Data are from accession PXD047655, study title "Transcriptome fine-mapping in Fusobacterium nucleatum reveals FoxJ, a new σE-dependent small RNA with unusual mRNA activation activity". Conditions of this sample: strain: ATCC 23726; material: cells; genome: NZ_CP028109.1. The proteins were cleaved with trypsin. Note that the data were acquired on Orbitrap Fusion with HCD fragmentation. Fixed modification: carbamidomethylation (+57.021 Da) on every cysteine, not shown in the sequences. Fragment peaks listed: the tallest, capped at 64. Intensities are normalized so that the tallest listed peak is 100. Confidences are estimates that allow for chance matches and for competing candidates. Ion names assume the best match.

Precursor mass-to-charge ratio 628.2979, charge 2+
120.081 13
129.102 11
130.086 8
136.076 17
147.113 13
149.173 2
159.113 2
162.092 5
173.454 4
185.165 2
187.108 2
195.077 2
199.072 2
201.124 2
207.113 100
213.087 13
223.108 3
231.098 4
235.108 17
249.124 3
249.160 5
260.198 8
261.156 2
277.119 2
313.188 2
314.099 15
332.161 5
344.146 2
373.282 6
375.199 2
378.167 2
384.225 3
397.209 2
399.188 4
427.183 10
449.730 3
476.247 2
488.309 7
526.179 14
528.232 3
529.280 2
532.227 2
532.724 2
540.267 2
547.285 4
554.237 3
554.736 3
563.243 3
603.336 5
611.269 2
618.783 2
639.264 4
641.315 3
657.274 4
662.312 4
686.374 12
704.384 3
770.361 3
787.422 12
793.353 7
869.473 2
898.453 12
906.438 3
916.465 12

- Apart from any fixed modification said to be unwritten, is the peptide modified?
  No reportable modification.

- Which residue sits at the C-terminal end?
  Lysine, K.

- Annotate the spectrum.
  y1+ +K: 147.113
y2+ +N: 261.156
y3+ +N: 375.199
y4+ +T: 476.247
y5+ +A: 547.285
y6+ +D: 662.312
y7+ +M: 793.353
y8+ +I: 906.438
b2+ +VS: 187.108
y1-H2O+: 129.102
y1-NH3+: 130.086
b3-H2O+: 332.161
a2+: 159.113
Y immonium: 136.076

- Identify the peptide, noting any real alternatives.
  VSYIMDATNNK (prob. 90%)

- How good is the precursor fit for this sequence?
  The deviation from the calculated m/z of 628.3030 is -8.1 ppm.